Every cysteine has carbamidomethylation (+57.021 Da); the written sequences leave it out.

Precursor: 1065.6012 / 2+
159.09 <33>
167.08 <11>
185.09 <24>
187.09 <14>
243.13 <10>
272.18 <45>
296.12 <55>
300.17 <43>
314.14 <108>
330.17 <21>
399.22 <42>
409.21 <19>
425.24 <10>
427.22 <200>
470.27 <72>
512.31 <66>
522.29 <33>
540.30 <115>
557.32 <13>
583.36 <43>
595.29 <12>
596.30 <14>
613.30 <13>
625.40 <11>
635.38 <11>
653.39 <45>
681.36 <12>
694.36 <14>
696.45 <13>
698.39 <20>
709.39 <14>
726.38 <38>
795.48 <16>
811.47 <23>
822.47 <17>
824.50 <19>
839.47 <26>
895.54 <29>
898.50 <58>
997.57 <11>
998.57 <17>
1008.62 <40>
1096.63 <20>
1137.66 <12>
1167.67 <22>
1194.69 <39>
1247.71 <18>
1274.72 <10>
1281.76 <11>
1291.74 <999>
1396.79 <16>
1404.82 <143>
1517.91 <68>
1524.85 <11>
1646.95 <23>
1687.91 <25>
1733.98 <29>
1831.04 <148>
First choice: LWPSELLPGELAQILPTPR
Confidence: 0.99
Formula: C100H160N24O27 | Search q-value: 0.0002 | Organism: Streptomyces rimosus | Neutral mass: 2129.188 Da | Order not fixed by the main ion series: L1-W2, P16-T17, P18-R19
Fragment annotation: Imm-W at 159.09, internal PS-H2O at 167.08, internal PS at 185.09, internal EL at 243.13, y2 at 272.18, internal PSE-H2O at 296.12, b2 at 300.17, internal PSE at 314.14, internal SEL at 330.17, internal PSEL at 427.22, y4 at 470.27, internal PSELL at 540.30, y5 at 583.36, b5-H2O at 595.29, internal PGELAQ at 596.30, b5 at 613.30, y6 at 696.45, a6 at 698.39, b6 at 726.38, a7 at 811.47, y7 at 824.50, b7 at 839.47, y8 at 895.54, y9 at 1008.62, y10 at 1137.66, y11 at 1194.69, y12-NH3 at 1274.72, y12 at 1291.74, y13 at 1404.82, y14 at 1517.91, y15 at 1646.95, y16 at 1733.98, y17 at 1831.04

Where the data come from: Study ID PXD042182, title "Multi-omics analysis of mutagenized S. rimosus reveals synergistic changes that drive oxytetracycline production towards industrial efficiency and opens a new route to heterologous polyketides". The sample is from Streptomyces rimosus subsp. rimosus. Sample conditions: material: cells. Protein cleavage by trypsin. Note that the instrument was Q Exactive HF. The software merged each recognised isotope cluster into one peak at charge 1.